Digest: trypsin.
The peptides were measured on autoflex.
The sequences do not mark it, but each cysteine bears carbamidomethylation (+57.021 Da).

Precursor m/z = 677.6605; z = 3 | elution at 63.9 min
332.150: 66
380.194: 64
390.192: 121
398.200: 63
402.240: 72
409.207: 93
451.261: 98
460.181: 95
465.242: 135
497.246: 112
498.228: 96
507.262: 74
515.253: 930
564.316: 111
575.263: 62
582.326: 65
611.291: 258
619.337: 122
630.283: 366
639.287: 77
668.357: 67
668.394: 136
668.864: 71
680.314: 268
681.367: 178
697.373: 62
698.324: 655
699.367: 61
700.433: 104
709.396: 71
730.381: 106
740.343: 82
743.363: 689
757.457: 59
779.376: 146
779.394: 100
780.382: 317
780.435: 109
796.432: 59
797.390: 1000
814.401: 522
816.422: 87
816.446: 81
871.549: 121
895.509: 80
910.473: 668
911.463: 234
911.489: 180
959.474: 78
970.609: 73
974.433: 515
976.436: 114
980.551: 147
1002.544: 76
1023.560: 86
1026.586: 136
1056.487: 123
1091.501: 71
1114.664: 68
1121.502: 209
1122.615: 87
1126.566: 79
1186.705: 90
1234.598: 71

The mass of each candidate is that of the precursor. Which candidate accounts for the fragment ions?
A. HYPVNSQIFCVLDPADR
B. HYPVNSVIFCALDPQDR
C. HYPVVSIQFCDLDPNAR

Option B, HYPVNSVIFCALDPQDR.

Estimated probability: 99%
Peak annotations: 515.253: y4, 630.283: y5, 743.363: y6, 814.401: y7, 974.433: y8, 1121.502: y9, 1234.598: y10, 497.246: b4, 611.291: b5, 698.324: b6, 797.390: b7, 910.473: b8, 498.228: y4-NH3, 680.314: b6-H2O, 779.376: b7-H2O, 390.192: b7-H2O++, 398.200: internal-PVNS, 460.181: internal-CALD